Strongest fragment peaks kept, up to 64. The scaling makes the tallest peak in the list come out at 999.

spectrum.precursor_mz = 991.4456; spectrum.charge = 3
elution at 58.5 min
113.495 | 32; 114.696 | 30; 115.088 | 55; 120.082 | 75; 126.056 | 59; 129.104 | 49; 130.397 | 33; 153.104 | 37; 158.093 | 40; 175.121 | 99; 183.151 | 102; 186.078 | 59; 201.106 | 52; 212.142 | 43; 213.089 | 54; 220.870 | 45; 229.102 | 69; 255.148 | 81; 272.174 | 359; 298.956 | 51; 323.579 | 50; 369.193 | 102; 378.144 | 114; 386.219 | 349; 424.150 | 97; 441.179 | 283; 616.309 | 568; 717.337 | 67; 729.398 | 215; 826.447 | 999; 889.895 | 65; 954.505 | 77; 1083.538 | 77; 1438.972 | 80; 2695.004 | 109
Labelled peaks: 826.447 -> y7, 616.309 -> y5, 272.174 -> y2, 386.219 -> y3, 729.398 -> y6, 369.193 -> y3-NH3, 175.121 -> y1, 255.148 -> y2-NH3, 954.505 -> y8, 1083.538 -> y9, 120.082 -> imm F, 229.102 -> PM internal, 213.089 -> PD internal, 201.106 -> PM-CO internal, 158.093 -> y1-NH3
Best hit: AC[+57.0215]KPDLSAETPMFPGN[+0.9840]GDEQPLTENPR [80%] / AC[+57.0215]KPDLSAETPMFPGNGDEQPLTENPR with an M+1 precursor [10%]
Deamidation and a 13C precursor both add about 1 Da.
Precursor neutral mass: 2971.315 Da

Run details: The sample originates from Homo sapiens. The proteins were cleaved with trypsin. Fragmentation: HCD.